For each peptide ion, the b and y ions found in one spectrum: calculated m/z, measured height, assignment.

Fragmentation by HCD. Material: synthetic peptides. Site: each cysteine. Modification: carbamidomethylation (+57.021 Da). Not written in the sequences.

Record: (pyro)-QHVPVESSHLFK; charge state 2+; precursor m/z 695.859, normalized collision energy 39
147.1128 (2) [y1]
249.0982 (100) [b2]
294.1812 (3) [y2]
348.1666 (11) [b3]
407.2653 (2) [y3]
544.3242 (3) [y4]
631.3562 (1) [y5]
718.3882 (2) [y6]
847.4308 (2) [y7]
946.4993 (1) [y8]
1043.5520 (7) [y9]

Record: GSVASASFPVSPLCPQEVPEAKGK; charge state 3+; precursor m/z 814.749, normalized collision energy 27
145.0608 (1) [b2]
147.1128 (1) [y1]
204.1343 (6) [y2]
244.1292 (11) [b3]
315.1663 (13) [b4]
332.2292 (5) [y3]
402.1983 (5) [b5]
403.2664 (7) [y4]
473.2354 (4) [b6]
532.3090 (1) [y5]
541.7957 (13) [y10 2+]
560.2675 (3) [b7]
621.8110 (7) [y11 2+]
629.3617 (50) [y6]
707.3359 (3) [b8]
726.8794 (24) [y13 2+]
728.4301 (8) [y7]
770.3954 (26) [y14 2+]
819.9296 (2) [y15 2+]
857.4727 (6) [y8]
868.4560 (100) [y16 2+]
941.9902 (25) [y17 2+]
985.5062 (21) [y18 2+]
990.4891 (1) [b11]
1021.0248 (9) [y19 2+]
1064.5408 (22) [y20 2+]
1082.5841 (37) [y10]
1100.0593 (11) [y21 2+]
1242.6147 (7) [y11]
1360.6566 (1) [b14]
1452.7516 (17) [y13]
1539.7836 (7) [y14]
1638.8519 (1) [y15]
1735.9048 (3) [y16]

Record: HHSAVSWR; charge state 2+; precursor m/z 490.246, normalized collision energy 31
175.1190 (13) [y1]
275.1251 (44) [b2]
361.1983 (1) [y2]
421.7170 (52) [y7 2+]
448.2303 (4) [y3]
532.2626 (2) [b5]
547.2987 (5) [y4]
618.3358 (15) [y5]
705.3679 (100) [y6]
842.4268 (31) [y7]

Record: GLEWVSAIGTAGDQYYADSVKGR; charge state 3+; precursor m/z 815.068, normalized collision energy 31
171.1128 (57) [b2]
175.1190 (12) [y1]
232.1404 (36) [y2]
300.1554 (46) [b3]
360.2354 (20) [y3]
486.2347 (33) [b4]
546.3358 (44) [y5]
585.3031 (24) [b5]
651.3097 (12) [y11 2+]
661.3628 (32) [y6]
672.3351 (7) [b6]
679.8204 (24) [y12 2+]
715.3389 (32) [y13 2+]
732.3999 (54) [y7]
743.3723 (10) [b7]
765.8628 (23) [y14 2+]
794.3735 (100) [y15 2+]
850.9156 (55) [y16 2+]
856.4564 (8) [b8]
886.4341 (37) [y17 2+]
895.4632 (71) [y8]
929.9501 (74) [y18 2+]
979.4843 (30) [y19 2+]
1058.5265 (56) [y9]
1072.5240 (8) [y20 2+]
1186.5851 (38) [y10]
1301.6121 (15) [y11]
1358.6335 (53) [y12]
1429.6707 (23) [y13]
1587.7397 (23) [y15]

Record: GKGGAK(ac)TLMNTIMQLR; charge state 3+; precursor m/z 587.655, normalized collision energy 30
175.1190 (9) [y1]
186.1237 (12) [b2]
288.2030 (4) [y2]
378.2242 (9) [b8 2+]
416.2616 (21) [y3]
541.3093 (17) [b6]
547.3021 (100) [y4]
551.2897 (11) [b11 2+]
642.3569 (21) [b7]
660.3862 (43) [y5]
755.4410 (33) [b8]
761.4338 (29) [y6]
875.4767 (42) [y7]
886.4815 (15) [b9]
1000.5244 (5) [b10]
1006.5172 (15) [y8]
1101.5721 (5) [b11]

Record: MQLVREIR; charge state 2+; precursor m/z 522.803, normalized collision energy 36
175.1190 (100) [y1]
260.1064 (78) [b2]
288.2030 (47) [y2]
336.7112 (3) [y5 2+]
373.1904 (15) [b3]
393.2532 (8) [y6 2+]
417.2456 (15) [y3]
457.2825 (13) [y7 2+]
628.3599 (9) [b5]
757.4025 (40) [b6]
785.4992 (9) [y6]
870.4866 (16) [b7]

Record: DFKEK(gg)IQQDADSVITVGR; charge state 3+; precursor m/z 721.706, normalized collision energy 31
175.1190 (4) [y1]
232.1404 (16) [y2]
263.1026 (6) [b2]
331.2088 (12) [y3]
381.6927 (2) [b5 2+]
391.1976 (4) [b3]
432.2565 (58) [y4]
438.2347 (4) [b6 2+]
520.2402 (11) [b4]
545.3406 (100) [y5]
566.2933 (8) [b8 2+]
580.7990 (2) [y11 2+]
623.8068 (8) [b9 2+]
644.4090 (30) [y6]
644.8282 (2) [y12 2+]
659.3253 (5) [b10 2+]
716.8388 (8) [b11 2+]
731.4410 (59) [y7]
760.3548 (4) [b12 2+]
762.3781 (18) [b5]
809.8890 (2) [b13 2+]
846.4680 (63) [y8]
866.4310 (1) [b14 2+]
875.4622 (25) [b6]
917.5051 (41) [y9]
951.0080 (8) [y16 2+]
1003.5207 (11) [b7]
1032.5320 (41) [y10]
1160.5906 (19) [y11]
1288.6492 (4) [y12]